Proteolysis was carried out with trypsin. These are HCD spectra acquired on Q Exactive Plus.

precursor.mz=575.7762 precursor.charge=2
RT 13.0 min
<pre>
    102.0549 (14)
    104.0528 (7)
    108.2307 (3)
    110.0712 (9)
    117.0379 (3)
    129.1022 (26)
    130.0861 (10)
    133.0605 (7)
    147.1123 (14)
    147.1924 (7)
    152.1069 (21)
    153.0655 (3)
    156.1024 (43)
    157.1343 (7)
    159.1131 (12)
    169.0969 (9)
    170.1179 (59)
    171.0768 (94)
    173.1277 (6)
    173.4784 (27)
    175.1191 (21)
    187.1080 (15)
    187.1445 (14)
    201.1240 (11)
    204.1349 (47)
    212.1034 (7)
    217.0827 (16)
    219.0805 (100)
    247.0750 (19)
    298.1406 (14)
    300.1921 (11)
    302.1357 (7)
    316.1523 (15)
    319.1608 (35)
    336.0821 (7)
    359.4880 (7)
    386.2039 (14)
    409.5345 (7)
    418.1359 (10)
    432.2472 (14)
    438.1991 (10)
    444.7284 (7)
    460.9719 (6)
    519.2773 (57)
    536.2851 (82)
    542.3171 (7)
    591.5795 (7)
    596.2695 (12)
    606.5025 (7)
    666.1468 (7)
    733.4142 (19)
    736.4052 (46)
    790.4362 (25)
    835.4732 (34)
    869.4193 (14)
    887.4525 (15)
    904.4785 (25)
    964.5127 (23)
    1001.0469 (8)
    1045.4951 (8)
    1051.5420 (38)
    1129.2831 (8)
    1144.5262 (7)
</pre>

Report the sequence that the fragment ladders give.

The precursor has m/z 575.7762 and charge 2+, which gives a neutral mass of 1149.538 Da.

Beginning at water plus a proton (19.018), read the y ions from the C-terminus:
y1 147.1123: +128.0945 = K
y2 204.1349: +57.0226 = G
y3 319.1608: +115.0259 = D
y4 432.2472: +113.0864 = L/I
y5 519.2773: +87.0301 = S
y 733.4142: +214.1369 = tentatively L/I + T, order unknown
y 790.4362: +57.0220 = G
y 904.4785: +114.0423 = N
MH+ - last y ion: 246.07 = tentatively D + M, order unknown

b ions in order from the N-terminus, measured from a proton (1.007):
b2 247.0750: +246.0677 = tentatively D + M, order unknown
b4 418.1359: +171.0609 = tentatively G + N, order unknown

Reading, N- to C-terminus: {246.0677}NG{214.1369}SLDGK (unresolved stretches are given as masses). Read L as L or I.

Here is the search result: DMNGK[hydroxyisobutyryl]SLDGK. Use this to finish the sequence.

246.0677: DM, 246.067 by calculation
214.1369: K[hydroxyisobutyryl], 214.132 by calculation
The peptide's calculated mass is 1149.534 Da.

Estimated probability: 90%
Labelled peaks: 104.0528 imm. M; 129.1022 y1-H2O+; 130.0861 y1-NH3+; 147.1123 y1+; 187.1080 y2-NH3+; 204.1349 y2+; 219.0805 a2+; 247.0750 b2+; 298.1406 internal SLD-H2O; 302.1357 y3-NH3+; 316.1523 internal SLD; 319.1608 y3+; 386.2039 internal NGK[hydroxyisobutyryl]; 418.1359 b4+; 432.2472 y4+; 519.2773 y5+; 733.4142 y6+; 790.4362 y7+; 887.4525 y8-NH3+; 904.4785 y8+